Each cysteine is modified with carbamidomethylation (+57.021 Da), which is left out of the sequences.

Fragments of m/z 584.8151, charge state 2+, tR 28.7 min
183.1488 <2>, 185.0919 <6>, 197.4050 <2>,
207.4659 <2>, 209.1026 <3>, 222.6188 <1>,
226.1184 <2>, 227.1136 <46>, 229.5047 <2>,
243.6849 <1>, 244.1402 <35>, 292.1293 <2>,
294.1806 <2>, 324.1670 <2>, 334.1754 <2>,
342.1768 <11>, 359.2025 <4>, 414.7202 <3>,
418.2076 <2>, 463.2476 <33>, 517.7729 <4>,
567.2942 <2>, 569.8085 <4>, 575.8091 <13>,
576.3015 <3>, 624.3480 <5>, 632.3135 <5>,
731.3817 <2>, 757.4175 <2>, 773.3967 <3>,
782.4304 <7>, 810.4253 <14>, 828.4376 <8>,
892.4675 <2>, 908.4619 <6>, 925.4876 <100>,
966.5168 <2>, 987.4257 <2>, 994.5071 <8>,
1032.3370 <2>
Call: SRPPVSWPSR
Match probability: 0.99
Modified residues: none | Chemical formula: C52H81N17O14 | Theoretical neutral mass: 1167.6149 Da | Share of listed intensity explained: 89% | Backbone bonds with an ion: 7 of 9 | Organism: Chaetomium thermophilum | Measured neutral mass: 1167.616 Da
What each peak is:
183.1488 <2> <none>, 185.0919 <6> <internal PS>, 197.4050 <2> <none>,
207.4659 <2> <none>, 209.1026 <3> <none>, 222.6188 <1> <none>,
226.1184 <2> <none>, 227.1136 <46> <b2-NH3>, 229.5047 <2> <none>,
243.6849 <1> <none>, 244.1402 <35> <b2>, 292.1293 <2> <none>,
294.1806 <2> <internal PPV>, 324.1670 <2> <b3-NH3>, 334.1754 <2> <none>,
342.1768 <11> <y3-NH3>, 359.2025 <4> <y3>, 414.7202 <3> <y7 2+>,
418.2076 <2> <none>, 463.2476 <33> <y8 2+>, 517.7729 <4> <none>,
567.2942 <2> <internal PPVSW>, 569.8085 <4> <none>, 575.8091 <13> <prec-H2O 2+>,
576.3015 <3> <prec-NH3 2+>, 624.3480 <5> <b6>, 632.3135 <5> <y5>,
731.3817 <2> <y6>, 757.4175 <2> <none>, 773.3967 <3> <none>,
782.4304 <7> <a7>, 810.4253 <14> <b7>, 828.4376 <8> <y7>,
892.4675 <2> <none>, 908.4619 <6> <y8-NH3>, 925.4876 <100> <y8>,
966.5168 <2> <a9>, 987.4257 <2> <none>, 994.5071 <8> <b9>,
1032.3370 <2> <none>

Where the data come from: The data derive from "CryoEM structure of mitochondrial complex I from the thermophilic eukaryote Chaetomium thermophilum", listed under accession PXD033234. The sample was sourced from Thermochaetoides thermophila. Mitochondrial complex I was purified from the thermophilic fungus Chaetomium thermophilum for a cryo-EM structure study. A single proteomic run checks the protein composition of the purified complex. Conditions of this sample: material: purified mitochondrial complex I. Peptides were generated by digestion with trypsin. Instrument: Orbitrap Fusion Lumos; fragmentation: HCD.